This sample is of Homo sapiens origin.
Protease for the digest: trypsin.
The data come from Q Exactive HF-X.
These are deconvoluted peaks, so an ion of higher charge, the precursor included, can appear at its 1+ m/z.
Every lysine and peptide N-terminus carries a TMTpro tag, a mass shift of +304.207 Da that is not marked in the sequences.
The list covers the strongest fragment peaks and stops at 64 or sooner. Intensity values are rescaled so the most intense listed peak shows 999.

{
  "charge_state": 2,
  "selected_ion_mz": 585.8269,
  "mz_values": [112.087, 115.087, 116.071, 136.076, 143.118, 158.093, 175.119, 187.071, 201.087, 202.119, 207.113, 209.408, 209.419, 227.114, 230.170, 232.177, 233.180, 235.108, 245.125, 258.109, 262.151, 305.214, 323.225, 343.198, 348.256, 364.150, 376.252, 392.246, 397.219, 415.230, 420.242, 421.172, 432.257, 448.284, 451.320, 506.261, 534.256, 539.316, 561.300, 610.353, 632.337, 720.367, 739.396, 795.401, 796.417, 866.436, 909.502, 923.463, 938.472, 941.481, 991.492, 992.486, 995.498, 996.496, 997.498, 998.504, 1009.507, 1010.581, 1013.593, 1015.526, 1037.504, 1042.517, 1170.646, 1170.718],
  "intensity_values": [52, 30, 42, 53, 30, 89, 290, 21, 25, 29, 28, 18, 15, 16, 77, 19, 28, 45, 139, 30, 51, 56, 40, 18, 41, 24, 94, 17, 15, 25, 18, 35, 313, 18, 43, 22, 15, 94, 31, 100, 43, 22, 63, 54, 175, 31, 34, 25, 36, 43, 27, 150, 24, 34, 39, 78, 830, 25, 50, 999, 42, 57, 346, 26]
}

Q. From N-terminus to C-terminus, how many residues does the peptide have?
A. It contains 8 residues.

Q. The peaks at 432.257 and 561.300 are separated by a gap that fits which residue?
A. A gap of 129.043 fits glutamine (Q) with deamidation, residue mass 129.043.

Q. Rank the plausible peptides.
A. AYAQ[Deamidated]GISR
Posterior probability: 99%

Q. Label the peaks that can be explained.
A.
Imm-R-NH3 112.087
Imm-Y 136.076
y1-NH3 158.093
y1 175.119
y2-NH3 245.125
AQ[Deamidated]G internal 258.109
y2 262.151
tag ion 305.214
a1 348.256
YAQ[Deamidated] internal 364.150
b1 376.252
y4-NH3 415.230
YAQ[Deamidated]G internal 421.172
y4 432.257
b2 539.316
y5 561.300
b3 610.353
y6 632.337
b4 739.396
y7 795.401
b5 796.417
b6 909.502
prec 1170.646

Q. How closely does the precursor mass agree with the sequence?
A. Theoretical m/z 585.8255; mass error +2.3 ppm.

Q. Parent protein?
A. Citrate synthase, mitochondrial (CS, O75390), residues 184 to 191.

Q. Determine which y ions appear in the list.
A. y1, y2, y4, y5, y6 and y7.